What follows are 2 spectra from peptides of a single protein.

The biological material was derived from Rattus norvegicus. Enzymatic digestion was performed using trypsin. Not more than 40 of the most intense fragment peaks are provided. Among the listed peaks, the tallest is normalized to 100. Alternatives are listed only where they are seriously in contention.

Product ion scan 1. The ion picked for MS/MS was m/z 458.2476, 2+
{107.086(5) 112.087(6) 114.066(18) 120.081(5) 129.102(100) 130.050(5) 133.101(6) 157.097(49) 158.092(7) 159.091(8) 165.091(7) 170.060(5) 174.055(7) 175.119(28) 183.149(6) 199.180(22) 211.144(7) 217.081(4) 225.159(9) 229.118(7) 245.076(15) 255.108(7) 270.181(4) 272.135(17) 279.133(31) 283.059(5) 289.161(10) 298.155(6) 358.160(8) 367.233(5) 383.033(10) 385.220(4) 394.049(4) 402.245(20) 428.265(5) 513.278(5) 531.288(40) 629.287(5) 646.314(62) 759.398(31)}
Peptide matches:
#1 (carb)-LLDELNR (prob. 90%)
Fragment annotation: 129.10 (a1+) | 646.31 (y5+) | 157.10 (b1+) | 531.29 (y4+) | 759.40 (y6+) | 175.12 (y1+) | 402.25 (y3+) | 272.14 (y2-NH3+) | 245.08 (internal DE) | 289.16 (y2+) | 358.16 (internal LDE) | 229.12 (internal LD) | 158.09 (y1-NH3+) | 112.09 (imm R-NH3) | 513.28 (y4-H2O+) | 629.29 (y5-NH3+) | 385.22 (y3-NH3+) | 217.08 (internal DE-CO) | 270.18 (b2+)

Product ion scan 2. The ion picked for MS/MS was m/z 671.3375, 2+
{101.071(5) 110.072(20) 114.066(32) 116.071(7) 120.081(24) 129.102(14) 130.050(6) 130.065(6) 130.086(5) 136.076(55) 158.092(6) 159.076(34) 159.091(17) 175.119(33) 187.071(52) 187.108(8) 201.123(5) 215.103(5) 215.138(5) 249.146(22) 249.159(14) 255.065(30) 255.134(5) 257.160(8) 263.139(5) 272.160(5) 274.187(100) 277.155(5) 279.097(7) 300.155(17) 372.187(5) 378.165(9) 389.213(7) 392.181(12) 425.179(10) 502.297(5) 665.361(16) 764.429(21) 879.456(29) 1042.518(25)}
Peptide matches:
#1 DALYDVYLDVR (prob. 99%)
Fragment annotation: 274.19 (y2+) | 136.08 (imm Y) | 187.07 (b2+) | 159.08 (a2+) | 175.12 (y1+) | 879.46 (y7+) | 1042.52 (y8+) | 764.43 (y6+) | 300.16 (b3+) | 665.36 (y5+) | 249.16 (internal LY-CO) | 392.18 (internal LYD) | 378.17 (internal YDV) | 187.11 (internal DV-CO) | 257.16 (y2-NH3+) | 389.21 (y3+) | 279.10 (internal YD) | 158.09 (y1-NH3+) | 215.10 (internal DV) | 502.30 (y4+) | 277.16 (internal LY) | 272.16 (a3+) | 372.19 (y3-NH3+) | 263.14 (internal VY)

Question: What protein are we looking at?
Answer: Deoxyribonuclease-1 (Dnase1, P21704).

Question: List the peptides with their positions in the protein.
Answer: LLDELNR (73-79), DALYDVYLDVR (167-177).

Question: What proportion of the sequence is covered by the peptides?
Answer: In residues: 18 of 284, or 6%.